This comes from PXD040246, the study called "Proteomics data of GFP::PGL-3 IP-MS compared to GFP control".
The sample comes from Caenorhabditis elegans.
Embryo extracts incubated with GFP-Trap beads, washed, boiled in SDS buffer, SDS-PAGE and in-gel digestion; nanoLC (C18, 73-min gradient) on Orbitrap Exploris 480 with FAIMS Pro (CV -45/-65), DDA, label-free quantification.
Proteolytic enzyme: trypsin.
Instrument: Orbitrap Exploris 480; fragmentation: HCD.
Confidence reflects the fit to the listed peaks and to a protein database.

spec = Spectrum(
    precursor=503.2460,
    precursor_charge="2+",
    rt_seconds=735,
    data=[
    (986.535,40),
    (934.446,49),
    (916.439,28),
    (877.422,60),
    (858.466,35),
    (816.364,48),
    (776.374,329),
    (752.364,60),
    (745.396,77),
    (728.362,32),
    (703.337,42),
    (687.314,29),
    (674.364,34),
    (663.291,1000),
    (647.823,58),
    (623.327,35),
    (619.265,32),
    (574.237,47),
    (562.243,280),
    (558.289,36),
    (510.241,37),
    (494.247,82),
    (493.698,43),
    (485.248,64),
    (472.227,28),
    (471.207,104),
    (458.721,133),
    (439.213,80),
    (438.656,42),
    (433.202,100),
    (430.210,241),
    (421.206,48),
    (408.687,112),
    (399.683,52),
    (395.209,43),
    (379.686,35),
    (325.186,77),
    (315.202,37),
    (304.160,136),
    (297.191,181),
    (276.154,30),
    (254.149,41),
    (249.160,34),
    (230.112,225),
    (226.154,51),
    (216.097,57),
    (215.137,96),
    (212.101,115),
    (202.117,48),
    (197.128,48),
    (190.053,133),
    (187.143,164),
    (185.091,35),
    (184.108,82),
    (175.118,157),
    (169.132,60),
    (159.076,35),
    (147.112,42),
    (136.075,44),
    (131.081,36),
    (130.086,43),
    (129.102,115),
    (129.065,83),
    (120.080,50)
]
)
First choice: AGTLTEEER, probability 99%
Mods: none | Elemental formula: C40H68N12O18 | Monoisotopic mass: 1004.4775 Da | Error: -0.0 ppm | Explained intensity: 61% | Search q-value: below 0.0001 | From protein: G-patch domain and KOW motifs-containing protein homolog 1 (gkow-1, Q21924) | Position in protein: 102-110 | Neutral mass: 1004.477 Da | Order not shown by the fragments: none
Interpreted peaks:
* 129.065 = b2
* 131.081 = GT-CO internal
* 159.076 = GT internal
* 175.118 = y1
* 187.143 = TL-CO internal
* 197.128 = TL-H2O internal
* 202.117 = a3
* 212.101 = b3-H2O
* 215.137 = TL internal
* 230.112 = b3
* 304.160 = y2
* 325.186 = b4-H2O
* 379.686 = y6-H2O^2
* 430.210 = y7-H2O^2
* 433.202 = y3
* 439.213 = y7^2
* 458.721 = y8-H2O^2
* 562.243 = y4
* 663.291 = y5
* 776.374 = y6
* 877.422 = y7
* 916.439 = y8-H2O
* 934.446 = y8